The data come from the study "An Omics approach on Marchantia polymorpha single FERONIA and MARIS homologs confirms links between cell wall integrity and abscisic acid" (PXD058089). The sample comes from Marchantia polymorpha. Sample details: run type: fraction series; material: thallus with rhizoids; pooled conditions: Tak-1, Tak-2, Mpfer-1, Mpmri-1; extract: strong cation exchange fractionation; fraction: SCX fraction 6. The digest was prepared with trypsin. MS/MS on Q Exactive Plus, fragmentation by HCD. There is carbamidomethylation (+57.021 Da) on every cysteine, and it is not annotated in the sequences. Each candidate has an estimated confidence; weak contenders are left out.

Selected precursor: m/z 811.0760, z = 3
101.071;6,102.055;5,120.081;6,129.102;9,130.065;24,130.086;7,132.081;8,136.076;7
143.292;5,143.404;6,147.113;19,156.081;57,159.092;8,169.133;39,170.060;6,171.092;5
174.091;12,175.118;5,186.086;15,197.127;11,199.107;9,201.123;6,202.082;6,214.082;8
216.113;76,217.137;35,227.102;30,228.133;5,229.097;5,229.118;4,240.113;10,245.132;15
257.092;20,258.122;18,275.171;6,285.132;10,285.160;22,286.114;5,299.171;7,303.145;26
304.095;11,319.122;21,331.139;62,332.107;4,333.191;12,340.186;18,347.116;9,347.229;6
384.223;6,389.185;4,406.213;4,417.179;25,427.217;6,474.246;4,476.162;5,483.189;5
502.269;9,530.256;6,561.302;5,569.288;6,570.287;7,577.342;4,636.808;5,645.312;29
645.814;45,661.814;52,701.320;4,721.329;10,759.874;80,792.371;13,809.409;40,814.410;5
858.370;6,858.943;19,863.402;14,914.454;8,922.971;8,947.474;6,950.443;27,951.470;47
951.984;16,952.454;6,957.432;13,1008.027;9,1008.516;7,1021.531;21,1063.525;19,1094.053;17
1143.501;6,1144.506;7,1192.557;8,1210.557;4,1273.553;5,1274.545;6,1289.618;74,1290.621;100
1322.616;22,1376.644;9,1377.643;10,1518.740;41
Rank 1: LMGDLGQVVPVPYDARDEESIK
Conf.: very high, 99%
Competing matches: none
Mods: none | Formula: C106H171N27O36S | Monoisotopic mass: 2430.2101 Da | Precursor mass error: -1.6 ppm | Share of listed intensity explained: 29% | Cleavages seen: 10 of 21 | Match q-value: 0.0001
Annotation: {"101.07": "imm Q", "102.06": "imm E", "129.10": "y1-H2O", "130.09": "y1-NH3", "136.08": "imm Y", "147.11": "y1", "217.14": "a2", "245.13": "b2", "299.17": "LGQ internal", "304.10": "MGD internal", "347.23": "y3", "384.22": "GQVV internal", "389.19": "a4", "417.18": "b4", "474.25": "y8(2+)", "661.81": "y11(2+)", "759.87": "y13(2+)", "809.41": "y14(2+)", "814.41": "b8", "858.94": "y15(2+)", "914.45": "y16-NH3(2+)", "922.97": "y16(2+)", "947.47": "y8", "1008.03": "y18(2+)", "1094.05": "y20(2+)", "1322.62": "y11", "1518.74": "y13"}